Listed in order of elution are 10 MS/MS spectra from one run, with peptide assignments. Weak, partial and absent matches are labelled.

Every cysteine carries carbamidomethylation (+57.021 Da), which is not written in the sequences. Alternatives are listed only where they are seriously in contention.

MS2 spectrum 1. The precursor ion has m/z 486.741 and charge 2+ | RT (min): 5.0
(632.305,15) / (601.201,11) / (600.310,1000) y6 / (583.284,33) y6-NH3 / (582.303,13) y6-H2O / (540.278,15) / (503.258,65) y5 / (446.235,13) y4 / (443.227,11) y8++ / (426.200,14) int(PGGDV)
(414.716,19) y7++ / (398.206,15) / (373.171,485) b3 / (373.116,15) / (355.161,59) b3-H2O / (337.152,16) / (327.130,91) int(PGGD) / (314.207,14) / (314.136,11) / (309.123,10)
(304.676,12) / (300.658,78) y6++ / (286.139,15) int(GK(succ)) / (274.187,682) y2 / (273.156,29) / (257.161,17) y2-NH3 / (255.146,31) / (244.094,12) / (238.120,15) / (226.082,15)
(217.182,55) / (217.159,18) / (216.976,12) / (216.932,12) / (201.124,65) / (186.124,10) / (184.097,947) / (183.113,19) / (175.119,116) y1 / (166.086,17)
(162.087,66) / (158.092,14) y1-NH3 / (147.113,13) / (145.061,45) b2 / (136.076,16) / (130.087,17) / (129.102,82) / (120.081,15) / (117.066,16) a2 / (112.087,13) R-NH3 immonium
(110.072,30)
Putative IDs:
1. SGK(succ)PGGDVR (almost certain)

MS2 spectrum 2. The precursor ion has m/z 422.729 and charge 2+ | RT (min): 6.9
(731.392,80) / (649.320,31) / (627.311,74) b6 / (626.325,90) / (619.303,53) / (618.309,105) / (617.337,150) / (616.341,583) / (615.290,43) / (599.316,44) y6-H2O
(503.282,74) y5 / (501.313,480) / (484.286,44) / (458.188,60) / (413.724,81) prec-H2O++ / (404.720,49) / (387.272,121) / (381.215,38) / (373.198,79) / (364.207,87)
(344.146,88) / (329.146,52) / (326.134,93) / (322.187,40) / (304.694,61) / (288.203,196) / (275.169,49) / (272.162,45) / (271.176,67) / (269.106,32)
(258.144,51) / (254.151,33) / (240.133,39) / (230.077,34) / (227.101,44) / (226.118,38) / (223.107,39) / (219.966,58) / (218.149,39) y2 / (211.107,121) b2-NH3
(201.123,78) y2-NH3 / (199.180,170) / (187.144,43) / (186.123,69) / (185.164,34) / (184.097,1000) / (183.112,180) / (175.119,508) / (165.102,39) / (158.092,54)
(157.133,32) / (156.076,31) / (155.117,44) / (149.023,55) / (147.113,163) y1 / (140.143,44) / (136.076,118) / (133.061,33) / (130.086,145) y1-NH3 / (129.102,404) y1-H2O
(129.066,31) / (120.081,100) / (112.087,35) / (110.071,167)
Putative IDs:
1. QVNDAVAK (more likely than not)

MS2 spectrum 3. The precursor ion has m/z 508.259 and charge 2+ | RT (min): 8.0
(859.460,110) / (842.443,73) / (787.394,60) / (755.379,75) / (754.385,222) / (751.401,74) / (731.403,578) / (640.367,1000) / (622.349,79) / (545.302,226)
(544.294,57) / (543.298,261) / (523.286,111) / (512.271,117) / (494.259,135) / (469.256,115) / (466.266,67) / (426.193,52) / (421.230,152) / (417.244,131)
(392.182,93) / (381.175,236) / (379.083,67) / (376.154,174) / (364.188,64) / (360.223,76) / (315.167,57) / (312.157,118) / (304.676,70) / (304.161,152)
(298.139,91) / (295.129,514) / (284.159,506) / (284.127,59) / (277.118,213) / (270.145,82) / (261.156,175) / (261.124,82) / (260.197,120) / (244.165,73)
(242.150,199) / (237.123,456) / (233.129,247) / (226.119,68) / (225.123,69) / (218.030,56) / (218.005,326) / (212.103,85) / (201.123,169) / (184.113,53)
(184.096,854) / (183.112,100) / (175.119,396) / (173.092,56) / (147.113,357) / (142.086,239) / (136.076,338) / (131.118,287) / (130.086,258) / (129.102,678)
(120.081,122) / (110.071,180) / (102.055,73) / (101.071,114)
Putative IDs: no confident match

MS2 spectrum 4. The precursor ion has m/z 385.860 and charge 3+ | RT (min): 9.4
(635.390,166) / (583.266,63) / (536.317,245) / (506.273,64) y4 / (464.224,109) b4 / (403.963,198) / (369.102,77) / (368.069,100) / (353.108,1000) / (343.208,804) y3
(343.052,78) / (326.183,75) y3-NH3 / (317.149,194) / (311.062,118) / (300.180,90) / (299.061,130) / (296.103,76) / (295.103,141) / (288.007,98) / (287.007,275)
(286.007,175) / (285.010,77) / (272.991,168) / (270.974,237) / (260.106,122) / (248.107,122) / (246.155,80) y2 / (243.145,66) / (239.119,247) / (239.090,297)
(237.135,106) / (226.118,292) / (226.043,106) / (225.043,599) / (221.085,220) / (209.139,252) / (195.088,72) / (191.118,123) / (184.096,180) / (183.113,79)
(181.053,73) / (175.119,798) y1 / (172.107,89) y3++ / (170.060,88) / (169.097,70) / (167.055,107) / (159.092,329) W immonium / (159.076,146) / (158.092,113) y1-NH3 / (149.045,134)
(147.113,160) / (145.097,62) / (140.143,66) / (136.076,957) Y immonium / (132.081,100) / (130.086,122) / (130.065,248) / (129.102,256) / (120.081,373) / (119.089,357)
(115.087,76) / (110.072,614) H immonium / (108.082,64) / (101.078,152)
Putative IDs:
1. THPQWYPAR (more likely than not)

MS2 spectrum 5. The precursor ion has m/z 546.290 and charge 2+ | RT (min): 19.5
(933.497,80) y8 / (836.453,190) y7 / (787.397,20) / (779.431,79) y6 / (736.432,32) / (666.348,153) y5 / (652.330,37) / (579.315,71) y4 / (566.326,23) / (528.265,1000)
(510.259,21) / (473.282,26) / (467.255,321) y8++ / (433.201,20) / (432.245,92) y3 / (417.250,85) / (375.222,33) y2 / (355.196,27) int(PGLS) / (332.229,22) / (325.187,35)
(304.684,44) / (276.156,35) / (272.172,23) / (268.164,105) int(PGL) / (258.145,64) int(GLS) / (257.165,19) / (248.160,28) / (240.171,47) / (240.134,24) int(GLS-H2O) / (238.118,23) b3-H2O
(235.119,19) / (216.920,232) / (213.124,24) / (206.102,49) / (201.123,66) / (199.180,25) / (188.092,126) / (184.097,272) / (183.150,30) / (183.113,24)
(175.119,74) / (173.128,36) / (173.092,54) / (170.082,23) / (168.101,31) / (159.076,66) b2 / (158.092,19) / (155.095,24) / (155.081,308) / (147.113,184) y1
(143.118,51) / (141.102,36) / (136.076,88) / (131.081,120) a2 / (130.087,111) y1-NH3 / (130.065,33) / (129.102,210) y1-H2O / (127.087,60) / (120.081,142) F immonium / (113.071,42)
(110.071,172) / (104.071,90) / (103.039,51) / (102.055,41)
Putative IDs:
1. GTPGLSFGK(succ)K (almost certain)

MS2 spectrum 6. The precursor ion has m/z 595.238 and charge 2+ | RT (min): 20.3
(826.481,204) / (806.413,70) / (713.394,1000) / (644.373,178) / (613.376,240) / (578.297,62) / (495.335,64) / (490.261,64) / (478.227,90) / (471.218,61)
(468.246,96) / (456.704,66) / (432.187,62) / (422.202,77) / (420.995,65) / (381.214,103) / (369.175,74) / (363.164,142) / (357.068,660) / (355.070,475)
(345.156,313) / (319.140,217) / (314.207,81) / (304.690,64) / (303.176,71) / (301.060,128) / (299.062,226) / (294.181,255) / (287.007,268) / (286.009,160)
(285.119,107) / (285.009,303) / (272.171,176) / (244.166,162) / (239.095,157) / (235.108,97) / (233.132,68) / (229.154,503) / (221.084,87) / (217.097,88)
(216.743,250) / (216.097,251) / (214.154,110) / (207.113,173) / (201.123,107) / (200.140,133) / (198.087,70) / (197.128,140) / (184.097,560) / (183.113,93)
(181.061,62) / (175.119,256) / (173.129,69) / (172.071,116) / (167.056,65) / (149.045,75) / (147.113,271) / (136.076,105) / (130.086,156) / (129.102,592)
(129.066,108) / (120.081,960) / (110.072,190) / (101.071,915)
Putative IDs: none found

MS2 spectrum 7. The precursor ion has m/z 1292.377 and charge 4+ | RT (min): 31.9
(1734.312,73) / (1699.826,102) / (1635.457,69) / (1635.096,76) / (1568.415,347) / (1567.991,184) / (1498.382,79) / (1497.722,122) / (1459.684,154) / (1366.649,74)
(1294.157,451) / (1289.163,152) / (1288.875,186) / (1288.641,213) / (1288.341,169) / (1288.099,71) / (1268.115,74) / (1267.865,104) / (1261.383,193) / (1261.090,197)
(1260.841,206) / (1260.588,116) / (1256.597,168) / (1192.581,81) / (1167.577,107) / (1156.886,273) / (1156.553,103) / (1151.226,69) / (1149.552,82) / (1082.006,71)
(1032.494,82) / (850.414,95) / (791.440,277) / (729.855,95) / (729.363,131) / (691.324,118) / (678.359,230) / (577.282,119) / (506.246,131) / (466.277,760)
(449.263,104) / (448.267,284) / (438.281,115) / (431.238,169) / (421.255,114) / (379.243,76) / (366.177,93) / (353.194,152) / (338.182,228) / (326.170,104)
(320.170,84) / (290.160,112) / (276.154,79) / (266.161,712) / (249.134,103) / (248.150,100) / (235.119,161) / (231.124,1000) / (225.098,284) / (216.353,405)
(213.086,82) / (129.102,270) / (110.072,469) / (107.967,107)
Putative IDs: no reliable match

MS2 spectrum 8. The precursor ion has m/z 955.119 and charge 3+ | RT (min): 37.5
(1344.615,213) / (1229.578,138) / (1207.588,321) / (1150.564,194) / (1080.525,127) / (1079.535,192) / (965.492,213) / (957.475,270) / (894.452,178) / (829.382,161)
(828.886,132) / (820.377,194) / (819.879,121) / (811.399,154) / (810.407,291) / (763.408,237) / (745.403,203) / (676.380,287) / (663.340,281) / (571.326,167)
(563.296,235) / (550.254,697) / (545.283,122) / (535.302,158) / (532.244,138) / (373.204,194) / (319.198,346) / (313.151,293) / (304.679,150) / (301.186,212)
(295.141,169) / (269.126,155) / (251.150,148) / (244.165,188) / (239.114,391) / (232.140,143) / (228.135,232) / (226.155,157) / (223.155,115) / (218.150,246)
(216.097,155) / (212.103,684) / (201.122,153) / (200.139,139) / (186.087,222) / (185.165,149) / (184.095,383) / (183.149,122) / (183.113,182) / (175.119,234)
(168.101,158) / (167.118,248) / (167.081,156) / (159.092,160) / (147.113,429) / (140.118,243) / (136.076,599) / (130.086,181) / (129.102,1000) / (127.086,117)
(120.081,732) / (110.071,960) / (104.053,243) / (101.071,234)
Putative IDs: unassigned

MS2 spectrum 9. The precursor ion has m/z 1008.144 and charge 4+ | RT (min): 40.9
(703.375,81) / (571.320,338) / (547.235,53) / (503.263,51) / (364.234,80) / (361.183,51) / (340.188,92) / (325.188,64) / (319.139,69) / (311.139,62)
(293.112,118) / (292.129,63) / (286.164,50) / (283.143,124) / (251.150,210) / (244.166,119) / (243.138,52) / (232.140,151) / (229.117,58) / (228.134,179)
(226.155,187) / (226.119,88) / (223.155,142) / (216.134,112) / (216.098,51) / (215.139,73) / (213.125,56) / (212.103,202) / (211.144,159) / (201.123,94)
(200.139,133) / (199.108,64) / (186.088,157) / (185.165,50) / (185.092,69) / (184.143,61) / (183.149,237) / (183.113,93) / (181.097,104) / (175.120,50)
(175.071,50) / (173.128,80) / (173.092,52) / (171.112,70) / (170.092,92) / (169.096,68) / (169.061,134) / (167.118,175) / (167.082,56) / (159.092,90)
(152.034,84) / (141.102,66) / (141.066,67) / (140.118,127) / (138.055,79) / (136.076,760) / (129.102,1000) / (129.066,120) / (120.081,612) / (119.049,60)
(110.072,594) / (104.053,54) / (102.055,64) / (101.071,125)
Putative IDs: no peptide assigned

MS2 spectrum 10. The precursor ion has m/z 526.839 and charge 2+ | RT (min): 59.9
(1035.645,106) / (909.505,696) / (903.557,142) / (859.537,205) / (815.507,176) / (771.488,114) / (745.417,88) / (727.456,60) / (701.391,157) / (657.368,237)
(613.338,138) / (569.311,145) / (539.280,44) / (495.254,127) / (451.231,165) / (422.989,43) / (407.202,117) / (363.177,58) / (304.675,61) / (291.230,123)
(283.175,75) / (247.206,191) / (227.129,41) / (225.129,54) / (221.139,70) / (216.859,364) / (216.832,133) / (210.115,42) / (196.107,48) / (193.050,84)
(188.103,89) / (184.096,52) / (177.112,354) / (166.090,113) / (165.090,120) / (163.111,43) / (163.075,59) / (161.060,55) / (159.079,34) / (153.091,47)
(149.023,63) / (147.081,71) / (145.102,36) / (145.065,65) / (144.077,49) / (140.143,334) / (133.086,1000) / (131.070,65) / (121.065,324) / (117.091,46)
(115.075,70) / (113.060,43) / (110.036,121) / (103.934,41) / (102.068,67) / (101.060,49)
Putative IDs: unassigned

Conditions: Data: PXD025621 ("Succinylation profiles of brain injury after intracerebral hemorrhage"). Sample source (organism): Mus musculus. The study asks how lysine succinylation of brain proteins changes after intracerebral hemorrhage in mice. Hemorrhage was induced by collagenase injection into the left striatum, with saline-injected sham controls. Brain tissue was taken 3 days later for label-free quantitative succinylproteomics, with three biological replicates per group. Sample details: strain: C57BL/6; material: brain tissue; treatment: sham (saline injection); time: 3 days after surgery; extract: succinyllysine-enriched peptides. Peptides were produced with trypsin as the protease. The measurements used Q Exactive HF as the mass spectrometer and HCD for fragmentation.